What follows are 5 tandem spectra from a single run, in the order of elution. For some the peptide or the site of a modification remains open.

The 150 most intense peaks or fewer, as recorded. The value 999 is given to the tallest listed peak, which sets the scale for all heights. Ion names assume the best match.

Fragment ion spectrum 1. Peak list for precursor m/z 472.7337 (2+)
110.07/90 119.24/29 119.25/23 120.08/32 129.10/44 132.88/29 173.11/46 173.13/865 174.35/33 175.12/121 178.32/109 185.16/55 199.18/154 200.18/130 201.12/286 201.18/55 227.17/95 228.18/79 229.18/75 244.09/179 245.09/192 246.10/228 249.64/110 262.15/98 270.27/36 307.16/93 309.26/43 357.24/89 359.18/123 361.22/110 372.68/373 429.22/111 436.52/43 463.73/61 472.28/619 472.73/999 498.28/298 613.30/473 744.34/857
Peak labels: none made
Peptide: no reliable match

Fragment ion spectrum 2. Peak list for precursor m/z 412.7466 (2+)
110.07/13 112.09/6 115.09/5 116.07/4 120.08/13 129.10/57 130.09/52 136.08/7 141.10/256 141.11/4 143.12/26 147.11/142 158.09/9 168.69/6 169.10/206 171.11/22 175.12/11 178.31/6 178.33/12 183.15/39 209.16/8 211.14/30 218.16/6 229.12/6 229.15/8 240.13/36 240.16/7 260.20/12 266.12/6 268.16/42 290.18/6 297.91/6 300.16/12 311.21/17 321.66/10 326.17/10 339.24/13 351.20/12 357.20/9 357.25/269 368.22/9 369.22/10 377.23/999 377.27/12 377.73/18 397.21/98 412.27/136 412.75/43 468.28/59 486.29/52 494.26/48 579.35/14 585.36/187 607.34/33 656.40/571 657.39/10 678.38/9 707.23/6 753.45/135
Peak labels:
129.10 → y_1-H2O
130.09 → y_1-NH3
141.10 → a_2
143.12 → int AV-CO
147.11 → y_1
169.10 → b_2
171.11 → int AV
183.15 → int PI-CO
211.14 → int PI
229.12 → int VE
240.13 → b_3
260.20 → y_2
268.16 → int PAV
300.16 → int AVE
326.17 → int VEP
339.24 → y_3-H2O
357.25 → y_3
368.22 → y_7-H2O++
377.23 → y_7++
377.73 → y_7++ iso1
397.21 → int PAVE
412.75 → precursor++
468.28 → y_4-H2O
486.29 → y_4
494.26 → int PAVEP
585.36 → y_5
607.34 → int PAVEPI
656.40 → y_6
657.39 → y_6 iso1
678.38 → b_7
753.45 → y_7
Peptide: APAVEPIK (confidence 0.98)
Bonds covered: 7 of 7; Residues the ladder does not order: none

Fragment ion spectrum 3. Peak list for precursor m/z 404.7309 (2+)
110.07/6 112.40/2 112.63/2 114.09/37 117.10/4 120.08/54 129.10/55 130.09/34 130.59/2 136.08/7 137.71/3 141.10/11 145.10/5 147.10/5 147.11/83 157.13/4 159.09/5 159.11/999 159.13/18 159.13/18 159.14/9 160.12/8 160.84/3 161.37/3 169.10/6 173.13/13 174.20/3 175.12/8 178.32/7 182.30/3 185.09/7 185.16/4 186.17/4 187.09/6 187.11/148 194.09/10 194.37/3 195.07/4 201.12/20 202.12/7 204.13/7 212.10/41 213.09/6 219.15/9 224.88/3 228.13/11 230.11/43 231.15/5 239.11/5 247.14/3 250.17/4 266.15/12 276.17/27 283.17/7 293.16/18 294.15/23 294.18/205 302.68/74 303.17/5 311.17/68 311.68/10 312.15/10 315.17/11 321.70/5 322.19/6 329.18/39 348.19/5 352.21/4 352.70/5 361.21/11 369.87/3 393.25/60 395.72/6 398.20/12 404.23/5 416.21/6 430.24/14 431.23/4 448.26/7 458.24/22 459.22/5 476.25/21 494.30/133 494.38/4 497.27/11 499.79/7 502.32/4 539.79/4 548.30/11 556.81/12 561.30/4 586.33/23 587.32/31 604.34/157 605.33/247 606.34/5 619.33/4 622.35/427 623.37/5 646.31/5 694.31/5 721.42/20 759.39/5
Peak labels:
120.08 → immonium F
129.10 → y_1-H2O
130.09 → y_1-NH3
147.11 → y_1
159.11 → a_2
169.10 → b_2-H2O
173.13 → int TV-CO
187.11 → b_2
201.12 → int TV
202.12 → int QT-CO
212.10 → int QT-H2O
219.15 → int VF-CO
228.13 → int VQ
230.11 → int QT
247.14 → int VF
276.17 → y_2-H2O
294.18 → y_2
302.68 → y_5-H2O++
303.17 → y_5-NH3++
311.17 → int VQT-H2O
311.68 → y_5++
315.17 → b_3
329.18 → int VQT
348.19 → int TVF
352.21 → y_6-H2O++
352.70 → y_6-NH3++
361.21 → y_6++
393.25 → y_3
395.72 → precursor-H2O++
398.20 → b_4-H2O
416.21 → b_4
476.25 → int QTVF
494.30 → y_4
497.27 → b_5-H2O
604.34 → y_5-H2O
605.33 → y_5-NH3
622.35 → y_5
721.42 → y_6
Peptide: SVQTVFK (confidence 0.98)
Bonds covered: 6 of 6; Residues the ladder does not order: none

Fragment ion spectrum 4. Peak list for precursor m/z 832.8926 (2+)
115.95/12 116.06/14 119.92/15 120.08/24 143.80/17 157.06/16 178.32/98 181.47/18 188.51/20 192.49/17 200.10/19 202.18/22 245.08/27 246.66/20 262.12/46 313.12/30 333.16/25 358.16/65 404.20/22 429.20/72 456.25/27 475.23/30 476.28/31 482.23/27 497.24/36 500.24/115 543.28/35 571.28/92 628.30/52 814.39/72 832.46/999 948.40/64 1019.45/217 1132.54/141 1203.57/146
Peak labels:
157.06 → b_2-H2O
476.28 → y_4
948.40 → y_7
1019.45 → y_8
1132.54 → y_9
1203.57 → y_10
Peptide: SSSSLAIAC[+125.0477]EDSTIR (confidence 0.90)
Bonds covered: 5 of 14; Residues the ladder does not order: S1-L5, C9-D11, S12-R15

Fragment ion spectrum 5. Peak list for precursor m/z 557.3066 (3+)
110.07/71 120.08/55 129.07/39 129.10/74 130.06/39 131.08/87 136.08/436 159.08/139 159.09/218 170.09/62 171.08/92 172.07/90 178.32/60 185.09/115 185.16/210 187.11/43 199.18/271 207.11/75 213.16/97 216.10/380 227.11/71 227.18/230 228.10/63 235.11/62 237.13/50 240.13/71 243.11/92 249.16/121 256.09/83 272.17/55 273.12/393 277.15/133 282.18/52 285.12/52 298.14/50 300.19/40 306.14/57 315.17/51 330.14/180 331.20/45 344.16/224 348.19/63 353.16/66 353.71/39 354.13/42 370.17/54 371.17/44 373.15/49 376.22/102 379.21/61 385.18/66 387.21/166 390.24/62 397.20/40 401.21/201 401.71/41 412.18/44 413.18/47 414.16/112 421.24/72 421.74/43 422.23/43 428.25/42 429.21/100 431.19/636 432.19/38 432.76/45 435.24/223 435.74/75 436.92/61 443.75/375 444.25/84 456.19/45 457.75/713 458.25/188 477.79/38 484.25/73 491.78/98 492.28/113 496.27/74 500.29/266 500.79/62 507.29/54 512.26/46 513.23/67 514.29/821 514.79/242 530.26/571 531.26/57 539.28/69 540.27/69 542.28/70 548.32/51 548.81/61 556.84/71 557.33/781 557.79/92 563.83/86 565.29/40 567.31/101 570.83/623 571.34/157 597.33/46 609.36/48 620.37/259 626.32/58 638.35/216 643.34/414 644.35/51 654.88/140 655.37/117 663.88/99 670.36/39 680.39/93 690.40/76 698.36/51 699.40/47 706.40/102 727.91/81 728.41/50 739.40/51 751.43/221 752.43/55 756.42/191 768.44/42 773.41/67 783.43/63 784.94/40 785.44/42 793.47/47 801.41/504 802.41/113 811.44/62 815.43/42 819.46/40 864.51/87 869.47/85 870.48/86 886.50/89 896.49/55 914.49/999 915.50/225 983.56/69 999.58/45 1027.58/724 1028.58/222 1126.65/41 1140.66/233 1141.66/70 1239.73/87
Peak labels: none made
Peptide: unidentified

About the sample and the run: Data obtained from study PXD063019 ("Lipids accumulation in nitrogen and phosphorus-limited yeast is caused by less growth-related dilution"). The study's record names Yarrowia lipolytica and Rhodotorula toruloides. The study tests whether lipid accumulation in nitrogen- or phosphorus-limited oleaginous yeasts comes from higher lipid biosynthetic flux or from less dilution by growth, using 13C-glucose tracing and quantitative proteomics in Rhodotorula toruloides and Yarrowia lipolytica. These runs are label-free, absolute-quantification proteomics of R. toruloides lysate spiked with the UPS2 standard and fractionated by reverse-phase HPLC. Cleavage enzyme: trypsin. Peptides were fragmented with HCD.